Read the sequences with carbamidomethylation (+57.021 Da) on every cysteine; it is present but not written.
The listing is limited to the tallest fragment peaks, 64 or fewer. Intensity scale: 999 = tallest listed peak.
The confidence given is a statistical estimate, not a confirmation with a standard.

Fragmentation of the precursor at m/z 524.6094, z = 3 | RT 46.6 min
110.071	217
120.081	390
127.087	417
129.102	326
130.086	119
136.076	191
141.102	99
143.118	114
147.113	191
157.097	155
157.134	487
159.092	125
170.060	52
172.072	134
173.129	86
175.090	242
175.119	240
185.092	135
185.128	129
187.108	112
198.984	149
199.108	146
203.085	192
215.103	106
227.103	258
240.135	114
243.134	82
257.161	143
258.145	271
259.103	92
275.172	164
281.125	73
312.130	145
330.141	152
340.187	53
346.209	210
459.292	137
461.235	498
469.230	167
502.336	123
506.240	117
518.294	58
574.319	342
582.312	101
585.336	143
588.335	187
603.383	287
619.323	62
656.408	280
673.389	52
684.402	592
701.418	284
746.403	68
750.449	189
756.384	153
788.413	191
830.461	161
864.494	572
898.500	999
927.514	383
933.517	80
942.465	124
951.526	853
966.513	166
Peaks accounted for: {"927.514": "y8", "129.102": "y1-H2O", "701.418": "y6", "258.145": "y2-NH3", "175.090": "a2", "346.209": "y3", "203.085": "b2", "147.113": "y1", "588.335": "y5", "469.230": "int(PEIE)", "275.172": "y2", "830.461": "y7", "257.161": "y2-H2O", "459.292": "y4", "172.072": "int(GGG)", "130.086": "y1-NH3", "582.312": "int(PEIEI)", "259.103": "int(SGGG)", "340.187": "int(PEI)"}
ID: AMISGGGAPEIEIAQK, 99%
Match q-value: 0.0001
Protein's organism: Schistosoma mansoni
Probably mixed in: LIRDSVVDVIGEQK, 3+, precursor 524.30. Ions: y4 461.235, y5 574.319, b5 585.336, y6 673.389, b6 684.402, y7 788.413, b8 898.500

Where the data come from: Origin (species): Schistosoma mansoni. The sample: material: esophageal fragment; time: adult, 45 days after mouse infection. Proteolysis: trypsin.